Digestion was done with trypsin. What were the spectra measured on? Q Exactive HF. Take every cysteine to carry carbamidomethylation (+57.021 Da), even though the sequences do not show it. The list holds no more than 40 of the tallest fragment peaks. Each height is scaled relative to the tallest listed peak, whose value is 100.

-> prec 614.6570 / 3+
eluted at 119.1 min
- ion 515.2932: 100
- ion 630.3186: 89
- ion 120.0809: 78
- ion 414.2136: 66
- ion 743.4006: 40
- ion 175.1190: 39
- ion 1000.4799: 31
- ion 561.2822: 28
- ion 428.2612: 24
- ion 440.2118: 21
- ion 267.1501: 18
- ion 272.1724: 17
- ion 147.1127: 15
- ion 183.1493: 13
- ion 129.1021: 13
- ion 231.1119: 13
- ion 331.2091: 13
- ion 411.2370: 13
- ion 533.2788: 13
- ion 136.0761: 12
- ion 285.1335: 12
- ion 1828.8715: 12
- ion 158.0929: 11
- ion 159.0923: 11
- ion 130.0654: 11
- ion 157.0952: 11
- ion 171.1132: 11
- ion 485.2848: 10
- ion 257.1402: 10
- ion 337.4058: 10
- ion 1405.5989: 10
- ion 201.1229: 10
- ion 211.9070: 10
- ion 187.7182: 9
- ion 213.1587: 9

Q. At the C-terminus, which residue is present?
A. Arginine (R).

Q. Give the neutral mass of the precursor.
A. 1840.949 Da, obtained as 3 × (m/z − 1.00728).

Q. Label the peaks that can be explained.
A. y1 +R 175.12 | y3 +GV 331.21 | y4 +P 428.26 | y5 +S 515.29 | y6 +D 630.32 | y7 +I 743.40 | b3 +LYH 414.21 | b4 +F 561.28 | b9 1000.48 | y1-NH3 158.09 | y4-NH3 411.24 | internal GV-CO 129.10 | internal GV 157.10 | internal LG 171.11 | internal VI 213.16 | internal HF-CO 257.14 | internal HF 285.13 | internal PLGGD 440.21 | Imm-F 120.08 | Imm-Y 136.08

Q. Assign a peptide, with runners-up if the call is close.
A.
  LYHFPLGGDVIDSPGVR | 99%

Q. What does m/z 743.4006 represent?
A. That peak, m/z 743.4006, is y7: the last 7 residues (IDSPGVR), charge 1+.

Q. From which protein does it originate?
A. Small ribosomal subunit biogenesis GTPase RsgA (rsgA, B4F1Z6, Proteus mirabilis), residues 258 to 274.

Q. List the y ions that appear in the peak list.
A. y1, y3, y4, y5, y6 and y7.